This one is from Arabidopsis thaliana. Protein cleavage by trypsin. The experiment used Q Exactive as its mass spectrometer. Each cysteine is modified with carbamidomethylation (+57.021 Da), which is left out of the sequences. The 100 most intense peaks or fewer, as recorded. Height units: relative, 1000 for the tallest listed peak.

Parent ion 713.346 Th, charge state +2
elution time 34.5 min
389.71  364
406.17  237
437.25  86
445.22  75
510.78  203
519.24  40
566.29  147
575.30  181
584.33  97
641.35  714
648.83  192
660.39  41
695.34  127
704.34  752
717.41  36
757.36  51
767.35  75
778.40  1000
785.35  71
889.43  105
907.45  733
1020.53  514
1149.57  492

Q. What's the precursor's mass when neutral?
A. The neutral mass is 1424.677 Da, from (m/z − 1.00728) × 2.

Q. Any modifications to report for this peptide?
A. The answer is no.

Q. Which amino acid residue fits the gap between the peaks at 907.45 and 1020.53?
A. gap=113.08; residue=leucine or isoleucine (L/I); residue mass=113.08

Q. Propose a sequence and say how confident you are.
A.
1. EFELEHGFVYR [99%]

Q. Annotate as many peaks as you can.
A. {"437.25": "y3", "584.33": "y4", "641.35": "y5", "778.40": "y6", "389.71": "y6(2+)", "907.45": "y7", "1020.53": "y8", "510.78": "y8(2+)", "1149.57": "y9", "575.30": "y9(2+)", "648.83": "y10(2+)", "406.17": "b3", "519.24": "b4", "785.35": "b6", "889.43": "y7-H2O", "445.22": "y7-H2O(2+)", "566.29": "y9-H2O(2+)", "767.35": "b6-H2O", "704.34": "parent-H2O(2+)"}

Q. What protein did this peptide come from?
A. Ribulose bisphosphate carboxylase small subunit 2B, chloroplastic (RBCS-2B, P10797), residues 98 to 108 (not unique: other genes encoding it, 4).

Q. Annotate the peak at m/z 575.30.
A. m/z 575.30 is y9(2+): the last 9 residues (ELEHGFVYR), charge 2+.